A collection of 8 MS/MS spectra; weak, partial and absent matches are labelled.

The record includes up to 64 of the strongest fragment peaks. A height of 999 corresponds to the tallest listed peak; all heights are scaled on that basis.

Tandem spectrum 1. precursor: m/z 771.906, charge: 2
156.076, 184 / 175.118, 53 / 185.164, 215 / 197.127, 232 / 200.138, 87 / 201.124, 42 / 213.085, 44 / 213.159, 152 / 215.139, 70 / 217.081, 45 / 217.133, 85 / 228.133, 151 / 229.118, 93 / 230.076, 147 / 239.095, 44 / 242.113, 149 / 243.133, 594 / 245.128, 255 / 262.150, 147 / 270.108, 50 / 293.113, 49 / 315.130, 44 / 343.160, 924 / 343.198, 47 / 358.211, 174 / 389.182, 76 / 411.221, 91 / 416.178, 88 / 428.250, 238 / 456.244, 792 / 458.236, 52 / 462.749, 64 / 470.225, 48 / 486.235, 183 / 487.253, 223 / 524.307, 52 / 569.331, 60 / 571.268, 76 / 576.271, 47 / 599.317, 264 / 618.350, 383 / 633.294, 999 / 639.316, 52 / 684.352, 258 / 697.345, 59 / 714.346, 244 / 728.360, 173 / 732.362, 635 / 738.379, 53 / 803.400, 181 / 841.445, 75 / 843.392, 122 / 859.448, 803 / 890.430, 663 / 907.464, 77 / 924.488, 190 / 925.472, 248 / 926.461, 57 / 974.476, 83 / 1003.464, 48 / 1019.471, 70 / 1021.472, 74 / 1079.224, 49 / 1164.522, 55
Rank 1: IDNLIDPGSPFLEL [fairly confident]
Formula: C71H111N15O23; Bonds covered: 6 of 13; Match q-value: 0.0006
Matched peaks:
201.124: a2
229.118: b2
242.113: internal PGS
243.133: y2-H2O
270.108: internal DPG
343.160: b3
358.211: internal PFL
389.182: internal GSPF
428.250: a4
456.244: b4
486.235: internal PGSPF
487.253: internal PFLE
569.331: b5
599.317: internal PGSPFL
618.350: y5
684.352: b6
841.445: y8-H2O
859.448: y8
907.464: b9-H2O
925.472: b9
974.476: y9

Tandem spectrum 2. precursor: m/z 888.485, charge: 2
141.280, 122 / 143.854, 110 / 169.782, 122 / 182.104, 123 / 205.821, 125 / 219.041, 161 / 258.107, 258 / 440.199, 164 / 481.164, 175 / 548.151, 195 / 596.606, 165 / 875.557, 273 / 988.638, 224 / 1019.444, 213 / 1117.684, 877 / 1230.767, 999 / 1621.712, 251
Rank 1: AADCGQLEILEFLLLK [fairly confident]
Formula: C81H134N18O24S; Bonds covered: 5 of 15; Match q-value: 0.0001
Matched peaks:
219.041: internal DC
258.107: b3
875.557: y7
988.638: y8
1117.684: y9
1230.767: y10

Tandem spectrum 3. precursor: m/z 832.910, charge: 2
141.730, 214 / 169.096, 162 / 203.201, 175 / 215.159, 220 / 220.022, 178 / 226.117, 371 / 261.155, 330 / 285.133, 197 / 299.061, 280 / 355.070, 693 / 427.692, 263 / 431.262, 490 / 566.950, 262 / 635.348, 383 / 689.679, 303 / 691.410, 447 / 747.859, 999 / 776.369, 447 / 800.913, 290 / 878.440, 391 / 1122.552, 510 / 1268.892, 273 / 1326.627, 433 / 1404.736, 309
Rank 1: IGPAGM[Oxidation]GMEGIGFGINK [fairly confident]
Formula: C72H117N19O22S2; Bonds covered: 7 of 16; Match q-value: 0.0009
Matched peaks:
169.096: internal PA
226.117: internal GPA
261.155: y2
431.262: y4
635.348: y6
747.859: y15++
776.369: y16++
800.913: precursor-CH4SO++
1122.552: y11
1326.627: y13

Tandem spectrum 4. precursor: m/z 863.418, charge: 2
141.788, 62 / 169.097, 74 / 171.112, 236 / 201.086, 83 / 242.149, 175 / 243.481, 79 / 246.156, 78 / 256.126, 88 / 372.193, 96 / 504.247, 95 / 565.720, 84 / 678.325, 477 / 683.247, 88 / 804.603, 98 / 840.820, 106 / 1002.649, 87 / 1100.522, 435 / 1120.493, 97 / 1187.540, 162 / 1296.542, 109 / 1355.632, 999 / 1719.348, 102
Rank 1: AVAEPASPEQELDQNK [fairly confident]
Formula: C72H116N20O29; Bonds covered: 6 of 15; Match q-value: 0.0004
Matched peaks:
169.097: internal PA
171.112: b2
201.086: internal AE
242.149: b3
256.126: internal PAS
372.193: y3-NH3
504.247: y4
678.325: y12++
1100.522: y9
1187.540: y10
1355.632: y12

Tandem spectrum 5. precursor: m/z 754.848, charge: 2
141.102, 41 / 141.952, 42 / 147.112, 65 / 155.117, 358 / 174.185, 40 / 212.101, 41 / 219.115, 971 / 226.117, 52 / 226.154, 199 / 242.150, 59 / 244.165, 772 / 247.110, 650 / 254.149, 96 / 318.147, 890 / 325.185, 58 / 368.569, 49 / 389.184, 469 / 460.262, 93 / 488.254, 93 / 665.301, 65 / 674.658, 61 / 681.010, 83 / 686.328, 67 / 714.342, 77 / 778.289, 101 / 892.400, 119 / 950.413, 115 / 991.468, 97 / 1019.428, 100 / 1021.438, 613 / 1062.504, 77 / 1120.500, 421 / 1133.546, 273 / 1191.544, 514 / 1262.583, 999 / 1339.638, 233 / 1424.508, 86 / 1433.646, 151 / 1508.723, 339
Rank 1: M[Oxidation]VAAVAC[Glutathione]AQVPK [fairly confident]
Formula: C61H105N17O21S3; Bonds covered: 7 of 11; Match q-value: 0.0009
Matched peaks:
147.112: y1
219.115: a2
226.154: y2-H2O
242.150: internal VAA
244.165: y2
247.110: b2
254.149: b3-CH4SO
318.147: b3
325.185: b4-CH4SO
389.184: b4
488.254: b5
950.413: y6
1021.438: y7
1120.500: y8
1191.544: y9
1262.583: y10

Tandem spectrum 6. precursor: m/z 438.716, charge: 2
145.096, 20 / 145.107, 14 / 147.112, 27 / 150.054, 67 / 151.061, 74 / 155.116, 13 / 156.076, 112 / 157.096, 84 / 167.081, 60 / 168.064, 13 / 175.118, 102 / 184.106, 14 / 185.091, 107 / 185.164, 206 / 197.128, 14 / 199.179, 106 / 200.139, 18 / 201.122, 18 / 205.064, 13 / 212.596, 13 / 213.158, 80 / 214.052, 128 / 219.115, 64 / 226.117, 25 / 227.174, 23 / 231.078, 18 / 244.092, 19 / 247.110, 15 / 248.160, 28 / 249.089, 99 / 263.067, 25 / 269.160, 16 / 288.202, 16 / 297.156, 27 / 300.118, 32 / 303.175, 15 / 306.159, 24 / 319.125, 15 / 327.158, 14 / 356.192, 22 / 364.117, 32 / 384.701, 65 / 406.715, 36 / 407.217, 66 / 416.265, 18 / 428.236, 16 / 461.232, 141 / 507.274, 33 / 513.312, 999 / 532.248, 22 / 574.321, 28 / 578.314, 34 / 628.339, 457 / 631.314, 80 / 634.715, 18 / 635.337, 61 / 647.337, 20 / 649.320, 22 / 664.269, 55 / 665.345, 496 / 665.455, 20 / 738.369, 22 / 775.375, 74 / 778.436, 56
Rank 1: TM[Oxidation]DPQLR [confident]
Formula: C35H61N11O13S; Bonds covered: 6 of 6; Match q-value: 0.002
Matched peaks:
175.118: y1
185.091: b2-CH4SO
231.078: b2-H2O
249.089: b2
288.202: y2
300.118: b3-CH4SO
306.159: y5-NH3++
364.117: b3
406.715: precursor-CH4SO++
416.265: y3
513.312: y4
628.339: y5
775.375: y6

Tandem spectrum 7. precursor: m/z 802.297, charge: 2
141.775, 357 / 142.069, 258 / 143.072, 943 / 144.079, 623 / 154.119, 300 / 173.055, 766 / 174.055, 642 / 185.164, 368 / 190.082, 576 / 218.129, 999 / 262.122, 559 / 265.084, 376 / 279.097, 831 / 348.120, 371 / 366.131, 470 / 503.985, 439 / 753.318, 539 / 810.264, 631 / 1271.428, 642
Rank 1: YDSGQDLDEEGMNM [doubtful]
Matched peaks:
279.097: b2
348.120: b3-H2O
366.131: b3

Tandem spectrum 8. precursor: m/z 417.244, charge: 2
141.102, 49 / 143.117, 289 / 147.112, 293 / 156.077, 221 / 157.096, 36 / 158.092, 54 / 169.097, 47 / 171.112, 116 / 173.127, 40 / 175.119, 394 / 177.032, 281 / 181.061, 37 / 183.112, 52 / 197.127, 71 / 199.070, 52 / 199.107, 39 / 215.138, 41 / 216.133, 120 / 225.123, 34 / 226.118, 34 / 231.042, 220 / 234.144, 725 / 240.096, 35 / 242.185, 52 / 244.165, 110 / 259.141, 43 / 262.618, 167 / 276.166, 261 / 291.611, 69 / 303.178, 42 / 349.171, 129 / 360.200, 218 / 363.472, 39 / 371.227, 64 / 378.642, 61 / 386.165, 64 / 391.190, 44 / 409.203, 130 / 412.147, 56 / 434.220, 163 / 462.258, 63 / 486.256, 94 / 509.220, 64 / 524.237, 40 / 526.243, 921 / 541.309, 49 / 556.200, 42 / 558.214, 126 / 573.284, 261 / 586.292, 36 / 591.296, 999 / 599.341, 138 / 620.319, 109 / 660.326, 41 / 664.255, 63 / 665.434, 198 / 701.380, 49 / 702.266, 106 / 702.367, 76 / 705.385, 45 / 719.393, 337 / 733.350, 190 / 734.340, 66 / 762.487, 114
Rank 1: LKEIDSK selected as M+1 [confident]
Formula: C36H65N9O13; Bonds covered: 6 of 6
Matched peaks:
147.112: y1
216.133: y2-H2O
234.144: y2
242.185: b2
349.171: y3
360.200: y6++
371.227: b3
462.258: y4
486.256: internal KEID
573.284: y5-H2O
591.296: y5
599.341: b5
701.380: y6-H2O
702.367: y6-NH3
719.393: y6

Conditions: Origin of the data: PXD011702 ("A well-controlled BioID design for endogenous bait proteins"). Organism(s): Homo sapiens. The peptides result from digestion with trypsin. Acquired on Q Exactive. Peaks come from MaxQuant's processed lists, in which most multiply charged fragments are given as 1+.